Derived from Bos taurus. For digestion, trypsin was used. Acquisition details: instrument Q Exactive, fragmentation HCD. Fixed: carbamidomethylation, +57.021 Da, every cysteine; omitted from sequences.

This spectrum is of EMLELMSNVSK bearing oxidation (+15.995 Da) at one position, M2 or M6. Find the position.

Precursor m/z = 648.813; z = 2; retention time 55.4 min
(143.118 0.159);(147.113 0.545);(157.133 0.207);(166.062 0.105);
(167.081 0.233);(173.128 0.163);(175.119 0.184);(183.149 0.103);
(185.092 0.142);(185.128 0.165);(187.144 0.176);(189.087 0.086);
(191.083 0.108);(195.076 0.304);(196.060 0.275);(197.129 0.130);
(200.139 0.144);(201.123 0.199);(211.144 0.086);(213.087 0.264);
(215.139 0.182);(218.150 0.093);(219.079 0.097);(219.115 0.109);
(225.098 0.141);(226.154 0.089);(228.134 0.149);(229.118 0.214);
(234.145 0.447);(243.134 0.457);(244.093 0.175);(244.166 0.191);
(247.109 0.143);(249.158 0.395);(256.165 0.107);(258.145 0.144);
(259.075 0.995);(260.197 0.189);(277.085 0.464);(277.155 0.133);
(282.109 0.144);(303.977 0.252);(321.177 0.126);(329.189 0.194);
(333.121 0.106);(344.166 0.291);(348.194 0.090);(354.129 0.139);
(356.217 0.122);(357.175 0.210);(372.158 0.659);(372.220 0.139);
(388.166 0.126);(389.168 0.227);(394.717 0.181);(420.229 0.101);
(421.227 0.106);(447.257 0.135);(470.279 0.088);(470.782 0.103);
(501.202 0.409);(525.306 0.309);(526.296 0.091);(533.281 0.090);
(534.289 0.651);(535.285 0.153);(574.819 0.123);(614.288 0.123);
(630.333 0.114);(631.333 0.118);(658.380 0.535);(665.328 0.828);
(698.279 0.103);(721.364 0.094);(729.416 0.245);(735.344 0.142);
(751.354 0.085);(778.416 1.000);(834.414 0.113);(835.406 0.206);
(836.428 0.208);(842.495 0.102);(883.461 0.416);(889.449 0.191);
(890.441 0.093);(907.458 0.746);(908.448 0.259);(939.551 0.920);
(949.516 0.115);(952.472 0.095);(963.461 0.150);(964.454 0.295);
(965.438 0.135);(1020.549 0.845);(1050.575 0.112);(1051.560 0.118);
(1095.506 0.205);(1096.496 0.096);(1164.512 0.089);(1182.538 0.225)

For y6 at 665.328, y7 at 778.416 and y9 at 1020.549, M2 gives a match and placement on M6 gives none. The modified residue is M2: EM(ox)LELMSNVSK.

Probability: 99%
Fragment assignments: y1 = 147.113, b2-CH4SO = 213.087, y2 = 234.145, b2-H2O = 259.075, b2 = 277.085, internal-MSN = 333.121, internal-LEL = 356.217, b3-H2O = 372.158, y4 = 447.257, b4-H2O = 501.202, y5 = 534.289, b5-H2O = 614.288, y6 = 665.328, y7 = 778.416, y8-H2O = 889.449, y8 = 907.458, y9 = 1020.549